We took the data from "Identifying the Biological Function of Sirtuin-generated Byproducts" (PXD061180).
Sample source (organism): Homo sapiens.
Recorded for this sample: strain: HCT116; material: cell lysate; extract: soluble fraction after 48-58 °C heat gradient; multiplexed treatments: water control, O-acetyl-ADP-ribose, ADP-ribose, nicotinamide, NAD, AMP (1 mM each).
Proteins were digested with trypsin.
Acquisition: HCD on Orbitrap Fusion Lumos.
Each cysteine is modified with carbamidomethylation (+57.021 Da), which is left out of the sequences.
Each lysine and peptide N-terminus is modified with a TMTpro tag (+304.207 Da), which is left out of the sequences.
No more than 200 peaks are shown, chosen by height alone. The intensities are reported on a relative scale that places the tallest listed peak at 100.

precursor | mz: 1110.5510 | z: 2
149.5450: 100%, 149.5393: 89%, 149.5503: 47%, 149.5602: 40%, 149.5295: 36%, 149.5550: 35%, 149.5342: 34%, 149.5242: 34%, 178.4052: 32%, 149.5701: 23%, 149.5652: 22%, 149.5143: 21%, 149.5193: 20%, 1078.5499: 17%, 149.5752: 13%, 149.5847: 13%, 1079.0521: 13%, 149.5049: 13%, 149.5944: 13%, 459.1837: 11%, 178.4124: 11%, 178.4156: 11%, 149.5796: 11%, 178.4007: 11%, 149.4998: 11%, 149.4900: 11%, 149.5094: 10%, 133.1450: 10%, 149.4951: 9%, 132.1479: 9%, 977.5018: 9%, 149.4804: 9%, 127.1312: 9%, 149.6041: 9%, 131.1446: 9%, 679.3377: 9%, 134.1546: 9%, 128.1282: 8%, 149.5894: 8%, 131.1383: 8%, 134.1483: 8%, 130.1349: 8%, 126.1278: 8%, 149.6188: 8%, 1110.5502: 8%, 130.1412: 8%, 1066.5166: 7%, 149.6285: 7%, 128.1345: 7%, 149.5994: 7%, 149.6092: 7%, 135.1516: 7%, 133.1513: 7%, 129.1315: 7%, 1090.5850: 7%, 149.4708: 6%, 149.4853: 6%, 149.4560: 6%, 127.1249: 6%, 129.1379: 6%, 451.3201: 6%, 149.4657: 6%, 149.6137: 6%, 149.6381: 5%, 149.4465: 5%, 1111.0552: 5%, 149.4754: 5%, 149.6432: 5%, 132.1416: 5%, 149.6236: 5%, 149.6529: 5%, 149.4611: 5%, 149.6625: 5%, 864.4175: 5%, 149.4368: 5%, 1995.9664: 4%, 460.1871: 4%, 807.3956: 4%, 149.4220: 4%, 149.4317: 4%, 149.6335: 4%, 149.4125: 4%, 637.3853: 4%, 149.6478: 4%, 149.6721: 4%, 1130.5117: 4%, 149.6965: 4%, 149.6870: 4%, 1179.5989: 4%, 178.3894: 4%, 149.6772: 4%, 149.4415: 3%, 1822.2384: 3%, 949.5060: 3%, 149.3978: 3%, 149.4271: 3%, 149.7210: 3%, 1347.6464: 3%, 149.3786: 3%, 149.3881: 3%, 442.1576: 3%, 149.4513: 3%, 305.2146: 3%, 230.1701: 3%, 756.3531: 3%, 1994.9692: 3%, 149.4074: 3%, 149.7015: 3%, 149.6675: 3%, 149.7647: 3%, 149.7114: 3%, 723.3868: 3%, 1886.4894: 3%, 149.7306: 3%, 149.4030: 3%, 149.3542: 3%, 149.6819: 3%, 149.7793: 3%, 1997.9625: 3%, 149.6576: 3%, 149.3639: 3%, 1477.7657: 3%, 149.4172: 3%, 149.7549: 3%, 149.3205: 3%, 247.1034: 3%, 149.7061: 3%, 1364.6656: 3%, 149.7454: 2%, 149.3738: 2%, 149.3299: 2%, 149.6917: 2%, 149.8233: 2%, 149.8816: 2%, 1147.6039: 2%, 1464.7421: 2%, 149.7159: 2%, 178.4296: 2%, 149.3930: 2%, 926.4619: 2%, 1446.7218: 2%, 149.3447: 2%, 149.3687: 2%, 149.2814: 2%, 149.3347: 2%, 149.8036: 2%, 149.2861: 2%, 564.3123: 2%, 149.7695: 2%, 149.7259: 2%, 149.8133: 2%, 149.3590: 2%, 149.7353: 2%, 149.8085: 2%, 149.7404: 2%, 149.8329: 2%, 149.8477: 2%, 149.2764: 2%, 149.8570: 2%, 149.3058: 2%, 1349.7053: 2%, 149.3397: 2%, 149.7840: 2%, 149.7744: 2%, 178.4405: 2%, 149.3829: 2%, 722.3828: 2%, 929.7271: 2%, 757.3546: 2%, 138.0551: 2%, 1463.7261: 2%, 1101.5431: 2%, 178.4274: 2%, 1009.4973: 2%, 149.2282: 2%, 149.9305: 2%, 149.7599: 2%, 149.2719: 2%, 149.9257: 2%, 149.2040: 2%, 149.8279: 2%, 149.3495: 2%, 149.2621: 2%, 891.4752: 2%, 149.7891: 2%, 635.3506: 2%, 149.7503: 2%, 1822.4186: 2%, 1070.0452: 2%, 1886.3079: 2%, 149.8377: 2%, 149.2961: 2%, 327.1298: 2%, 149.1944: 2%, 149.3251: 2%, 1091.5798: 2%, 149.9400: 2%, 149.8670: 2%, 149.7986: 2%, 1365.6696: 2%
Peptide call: GW(ox)DQGLLGM(ox)CEGEK
Match confidence: low, 40%
Observed mass: 2219.087 Da
Assignments: 1078.5499 [p-CH4SO++]; 1079.0521 [p-CH4SO++ 13C]; 133.1450 [tag reporter]; 132.1479 [tag reporter]; 977.5018 [b6]; 127.1312 [tag reporter]; 131.1446 [tag reporter]; 679.3377 [b3]; 134.1546 [tag reporter]; 128.1282 [tag reporter]; 131.1383 [tag reporter]; 134.1483 [tag reporter]; 130.1349 [tag reporter]; 126.1278 [tag reporter]; 1110.5502 [p++]; 130.1412 [tag reporter]; 1066.5166 [y7-CH4SO]; 128.1345 [tag reporter]; 135.1516 [tag reporter]; 133.1513 [tag reporter]; 129.1315 [tag reporter]; 1090.5850 [b7]; 127.1249 [tag reporter]; 129.1379 [tag reporter]; 451.3201 [y1]; 1111.0552 [p++ 13C]; 132.1416 [tag reporter]; 864.4175 [b5]; 807.3956 [b4]; 637.3853 [y3]; 1130.5117 [y7]; 1179.5989 [y8-CH4SO]; 949.5060 [a6]; 305.2146 [tag ion]; 1477.7657 [y11-CH4SO]; 1147.6039 [b8]; 926.4619 [y5]; 564.3123 [b2]; 1349.7053 [y10-CH4SO]; 1101.5431 [p-H2O++]; 1009.4973 [y6-CH4SO]; 1091.5798 [b7 13C]